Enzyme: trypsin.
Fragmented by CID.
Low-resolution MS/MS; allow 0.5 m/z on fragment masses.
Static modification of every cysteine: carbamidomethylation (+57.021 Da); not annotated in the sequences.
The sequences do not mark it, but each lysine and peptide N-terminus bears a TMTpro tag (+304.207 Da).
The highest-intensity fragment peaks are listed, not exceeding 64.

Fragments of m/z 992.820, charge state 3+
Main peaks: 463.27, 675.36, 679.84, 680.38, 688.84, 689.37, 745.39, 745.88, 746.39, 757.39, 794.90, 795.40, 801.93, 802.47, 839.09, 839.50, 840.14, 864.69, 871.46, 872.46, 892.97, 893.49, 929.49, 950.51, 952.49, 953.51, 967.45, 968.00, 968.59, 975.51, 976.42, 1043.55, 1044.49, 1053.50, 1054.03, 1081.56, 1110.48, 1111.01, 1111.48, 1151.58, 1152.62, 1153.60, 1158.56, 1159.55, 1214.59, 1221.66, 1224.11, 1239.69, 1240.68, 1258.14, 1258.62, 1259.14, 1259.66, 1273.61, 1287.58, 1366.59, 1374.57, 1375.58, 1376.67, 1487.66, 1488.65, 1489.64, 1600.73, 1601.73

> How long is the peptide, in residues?
Residues: 25.

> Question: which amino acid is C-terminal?
Arginine, written R.

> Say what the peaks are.
m/z 688.84: b10^2
m/z 745.39: b11^2
m/z 757.39: y7
m/z 801.93: b12^2
m/z 871.46: y8
m/z 872.46: y8 M+1
m/z 950.51: b6-H2O
m/z 967.45: b15^2
m/z 968.59: b6
m/z 1043.55: y10
m/z 1044.49: y10 M+1
m/z 1053.50: b17^2
m/z 1081.56: b7
m/z 1111.01: b18^2
m/z 1158.56: y11
m/z 1159.55: y11 M+1
m/z 1221.66: b9-H2O
m/z 1239.69: b9
m/z 1240.68: b9 M+1
m/z 1273.61: b21^2
m/z 1287.58: y12
m/z 1366.59: b23^2
m/z 1374.57: y13
m/z 1375.58: y13 M+1
m/z 1487.66: y14
m/z 1488.65: y14 M+1
m/z 1600.73: y15
m/z 1601.73: y15 M+1

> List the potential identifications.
{"EVSYNALASHIISEDGDNPEVGEAR": "99%"}

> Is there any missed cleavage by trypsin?
No missed cleavages.